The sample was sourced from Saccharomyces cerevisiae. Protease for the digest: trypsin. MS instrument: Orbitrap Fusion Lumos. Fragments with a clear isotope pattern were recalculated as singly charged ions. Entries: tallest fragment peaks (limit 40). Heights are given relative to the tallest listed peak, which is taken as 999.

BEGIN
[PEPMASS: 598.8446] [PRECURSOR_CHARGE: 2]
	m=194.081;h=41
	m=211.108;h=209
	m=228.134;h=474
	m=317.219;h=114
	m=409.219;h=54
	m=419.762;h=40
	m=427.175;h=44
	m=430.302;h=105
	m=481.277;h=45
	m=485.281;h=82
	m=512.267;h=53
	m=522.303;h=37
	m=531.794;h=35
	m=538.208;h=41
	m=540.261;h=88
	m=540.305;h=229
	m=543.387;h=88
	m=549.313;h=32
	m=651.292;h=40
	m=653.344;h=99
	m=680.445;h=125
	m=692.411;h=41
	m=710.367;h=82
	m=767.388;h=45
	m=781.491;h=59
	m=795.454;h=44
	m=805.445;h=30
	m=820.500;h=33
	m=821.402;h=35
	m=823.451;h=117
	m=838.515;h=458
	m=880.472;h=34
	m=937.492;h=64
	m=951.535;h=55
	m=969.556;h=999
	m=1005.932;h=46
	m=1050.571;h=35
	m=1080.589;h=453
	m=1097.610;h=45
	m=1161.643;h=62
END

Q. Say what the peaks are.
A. 317.219 (y3); 430.302 (y4); 543.387 (y5); 680.445 (y6); 781.491 (y7); 838.515 (y8); 419.762 (y8^2); 969.556 (y9); 485.281 (y9^2); 1097.610 (y10); 549.313 (y10^2); 228.134 (b2); 767.388 (b7); 880.472 (b8); 937.492 (b9); 1050.571 (b10); 820.500 (y8-H2O); 1080.589 (y10-NH3); 540.305 (y10-H2O^2); 211.108 (b2-NH3); 409.219 (int. GTHI); 427.175 (int. MGTH)

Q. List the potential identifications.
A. VQMGTHILGIK
Confidence: 99%
Runners-up: none close

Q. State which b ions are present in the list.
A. b2, b7, b8, b9 and b10.